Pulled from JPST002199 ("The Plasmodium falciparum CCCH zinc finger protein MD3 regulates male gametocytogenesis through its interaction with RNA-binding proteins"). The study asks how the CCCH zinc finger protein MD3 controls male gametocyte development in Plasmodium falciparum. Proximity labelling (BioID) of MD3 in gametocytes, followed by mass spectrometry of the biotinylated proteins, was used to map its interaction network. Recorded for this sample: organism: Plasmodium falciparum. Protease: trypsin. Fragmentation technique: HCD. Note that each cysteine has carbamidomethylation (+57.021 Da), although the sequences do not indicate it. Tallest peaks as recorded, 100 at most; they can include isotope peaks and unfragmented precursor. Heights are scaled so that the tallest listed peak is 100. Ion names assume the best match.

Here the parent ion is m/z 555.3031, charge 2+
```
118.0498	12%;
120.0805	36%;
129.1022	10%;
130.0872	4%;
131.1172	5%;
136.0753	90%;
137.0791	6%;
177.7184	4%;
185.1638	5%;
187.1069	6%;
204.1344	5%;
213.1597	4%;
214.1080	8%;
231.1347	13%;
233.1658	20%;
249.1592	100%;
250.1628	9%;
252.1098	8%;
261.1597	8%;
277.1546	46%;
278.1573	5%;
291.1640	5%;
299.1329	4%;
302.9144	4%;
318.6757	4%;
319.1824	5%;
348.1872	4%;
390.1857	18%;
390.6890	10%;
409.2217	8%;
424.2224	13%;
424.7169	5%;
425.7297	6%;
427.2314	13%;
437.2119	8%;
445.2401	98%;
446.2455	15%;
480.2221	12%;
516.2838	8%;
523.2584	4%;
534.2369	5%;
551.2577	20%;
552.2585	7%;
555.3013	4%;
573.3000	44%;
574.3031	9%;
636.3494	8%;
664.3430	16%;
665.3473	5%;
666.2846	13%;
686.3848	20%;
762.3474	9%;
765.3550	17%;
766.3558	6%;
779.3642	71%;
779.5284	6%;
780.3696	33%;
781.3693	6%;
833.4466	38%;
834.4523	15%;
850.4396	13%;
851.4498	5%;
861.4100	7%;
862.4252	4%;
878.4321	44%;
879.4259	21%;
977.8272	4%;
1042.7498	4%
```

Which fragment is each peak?
204.1344: y2, 291.1640: y3, 348.1872: y4, 445.2401: y5, 516.2838: y6, 573.3000: y7, 686.3848: y8, 833.4466: y9, 277.1546: b2, 424.2224: b3, 129.1022: y1-H2O, 130.0872: y1-NH3, 187.1069: y2-NH3, 427.2314: y5-H2O, 249.1592: a2, 555.3013: precursor²⁺, 233.1658: IF-CO internal, 261.1597: IF internal, 299.1329: PGSG internal, 120.0805: immonium F, 136.0753: immonium Y, 137.0791: immonium Y isotope, 250.1628: a2 isotope, 278.1573: b2 isotope, 446.2455: y5 isotope, 574.3031: y7 isotope, 834.4523: y9 isotope

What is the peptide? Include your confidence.
YIFLGAPGSGK
Assignment confidence: almost certain

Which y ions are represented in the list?
y2, y3, y4, y5, y6, y7, y8 and y9.

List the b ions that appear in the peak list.
b2 and b3.